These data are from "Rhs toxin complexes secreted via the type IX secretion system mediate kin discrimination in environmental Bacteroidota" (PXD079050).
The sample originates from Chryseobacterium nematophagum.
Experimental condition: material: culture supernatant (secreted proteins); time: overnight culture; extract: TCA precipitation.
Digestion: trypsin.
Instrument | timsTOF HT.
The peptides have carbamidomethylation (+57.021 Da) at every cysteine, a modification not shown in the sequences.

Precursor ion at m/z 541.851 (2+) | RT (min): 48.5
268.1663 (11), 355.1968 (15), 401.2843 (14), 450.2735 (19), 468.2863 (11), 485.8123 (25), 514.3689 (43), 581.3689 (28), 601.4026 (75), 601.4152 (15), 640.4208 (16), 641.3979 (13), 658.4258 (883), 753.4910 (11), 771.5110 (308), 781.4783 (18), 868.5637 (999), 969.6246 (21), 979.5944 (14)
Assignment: ITPIGSIILR
Estimated confidence: almost certain
Modifications: none
Molecular formula: C50H91N13O13
Calculated mass: 1081.6859 Da
Matched intensity: 96%
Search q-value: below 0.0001
Protein match: YaiO family outer membrane beta-barrel protein (yaiO, A0A3M7L7L2)
Position in protein: 207-216
Residues whose order the peaks leave open: I8-R10
Peak identities: 401.2843 -> y3; 514.3689 -> y4; 601.4026 -> y5; 658.4258 -> y6; 771.5110 -> y7; 868.5637 -> y8; 969.6246 -> y9; 640.4208 -> y6-18; 641.3979 -> y6-17; 753.4910 -> y7-18; 268.1663 -> PIG internal; 355.1968 -> PIGS internal; 581.3689 -> PIGSII internal